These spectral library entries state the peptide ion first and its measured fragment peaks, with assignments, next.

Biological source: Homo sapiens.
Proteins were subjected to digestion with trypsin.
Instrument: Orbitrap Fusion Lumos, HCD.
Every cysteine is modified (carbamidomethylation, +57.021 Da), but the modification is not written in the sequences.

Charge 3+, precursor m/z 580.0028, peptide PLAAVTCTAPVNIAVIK
	{147.112, 10} "y1"
	{151.690, 6}
	{153.066, 14}
	{169.133, 29} "internal-PV-CO"
	{183.149, 26} "a2"
	{197.128, 10} "internal-PV"
	{202.857, 8}
	{211.144, 20} "b2"
	{228.134, 18} "internal-NI"
	{236.460, 6}
	{254.115, 8}
	{260.193, 8} "y2"
	{268.166, 8} "internal-APV"
	{277.172, 25}
	{282.180, 30} "b3"
	{299.171, 20} "internal-NIA"
	{302.676, 30}
	{311.171, 40} "internal-PVN"
	{343.196, 8} "internal-AAVT"
	{353.213, 59} "b4"
	{353.699, 15}
	{362.204, 8}
	{374.722, 10}
	{396.260, 10}
	{398.240, 20} "internal-VNIA"
	{424.253, 22} "internal-PVNI"
	{427.281, 32} "y8(2+)"
	{430.300, 17} "y4"
	{452.287, 78} "b5"
	{467.294, 9}
	{495.294, 35} "internal-PVNIA"
	{535.323, 12} "b6-H2O"
	{553.337, 13} "b6"
	{594.360, 36} "internal-PVNIAV"
	{622.355, 10}
	{657.429, 30} "y6"
	{756.498, 10} "y7"
	{796.405, 12} "b8-H2O"
	{853.551, 100} "y8"
	{1026.637, 9}
Estimated confidence: 99%

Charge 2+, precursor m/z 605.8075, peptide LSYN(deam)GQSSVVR
	{120.080, 6}
	{129.101, 3}
	{136.075, 92} "imm Y"
	{141.495, 3}
	{143.081, 3}
	{147.113, 4}
	{162.818, 3}
	{173.128, 18} "a2"
	{175.118, 13} "y1"
	{178.271, 5}
	{183.162, 3}
	{183.724, 3}
	{201.123, 15} "b2"
	{223.107, 24} "internal-SY-CO"
	{249.474, 3}
	{251.102, 3} "internal-SY"
	{274.188, 6} "y2"
	{279.097, 6} "internal-YN(deam)"
	{332.854, 3}
	{373.255, 5} "y3"
	{460.288, 11} "y4"
	{497.320, 5}
	{505.750, 10} "y9(2+)"
	{547.319, 23} "y5"
	{671.103, 3}
	{675.373, 9} "y6"
	{732.400, 41} "y7"
	{830.409, 9}
	{831.403, 5}
	{847.426, 100} "y8"
	{1010.491, 33} "y9"
	{1079.498, 10}
	{1097.523, 23} "y10"
Estimated confidence: 99%